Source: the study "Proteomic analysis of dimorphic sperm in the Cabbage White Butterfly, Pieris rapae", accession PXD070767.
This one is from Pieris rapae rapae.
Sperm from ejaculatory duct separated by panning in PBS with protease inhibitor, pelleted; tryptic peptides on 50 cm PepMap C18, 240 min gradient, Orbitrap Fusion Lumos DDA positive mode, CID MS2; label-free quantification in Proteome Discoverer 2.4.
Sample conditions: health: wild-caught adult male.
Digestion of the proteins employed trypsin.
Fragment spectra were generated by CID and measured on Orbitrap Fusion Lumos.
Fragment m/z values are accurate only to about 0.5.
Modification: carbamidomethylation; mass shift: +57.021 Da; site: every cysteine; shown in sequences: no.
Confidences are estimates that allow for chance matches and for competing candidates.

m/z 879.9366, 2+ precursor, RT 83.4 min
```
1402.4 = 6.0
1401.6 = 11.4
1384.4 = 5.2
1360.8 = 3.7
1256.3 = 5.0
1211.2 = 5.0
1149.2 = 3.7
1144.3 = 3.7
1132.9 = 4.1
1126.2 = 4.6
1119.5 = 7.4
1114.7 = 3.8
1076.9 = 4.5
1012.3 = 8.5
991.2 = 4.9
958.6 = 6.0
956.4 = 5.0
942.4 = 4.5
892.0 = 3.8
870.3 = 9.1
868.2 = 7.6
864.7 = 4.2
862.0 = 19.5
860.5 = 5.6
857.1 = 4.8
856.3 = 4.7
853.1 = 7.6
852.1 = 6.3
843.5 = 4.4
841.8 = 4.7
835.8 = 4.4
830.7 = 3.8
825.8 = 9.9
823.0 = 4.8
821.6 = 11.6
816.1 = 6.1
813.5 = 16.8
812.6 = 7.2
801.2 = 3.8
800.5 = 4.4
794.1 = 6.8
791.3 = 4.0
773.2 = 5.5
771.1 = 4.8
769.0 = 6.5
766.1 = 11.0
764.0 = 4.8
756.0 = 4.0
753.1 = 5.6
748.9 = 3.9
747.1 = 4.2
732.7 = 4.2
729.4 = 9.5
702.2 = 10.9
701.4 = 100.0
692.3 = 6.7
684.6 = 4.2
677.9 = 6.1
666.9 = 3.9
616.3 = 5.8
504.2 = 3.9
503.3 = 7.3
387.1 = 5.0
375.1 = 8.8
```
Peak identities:
y(3) +SIR: 375.1
y(4) +Q: 503.3
y(5) +L: 616.3
y(6) +L: 729.4
y(8) +TQ: 958.6
y(12): 1401.6
y(12)^2+: 701.4
y(13)^2+ +E: 766.1
b(7): 801.2
y(14)-H2O^2+: 813.5
b(9)-H2O: 1012.3
a(7): 773.2
Putative peptide: DLEPDACTQLLQSIR - 50% / DLEPDACTQLIQSIR - 50%
Leucine and isoleucine cannot be told apart here.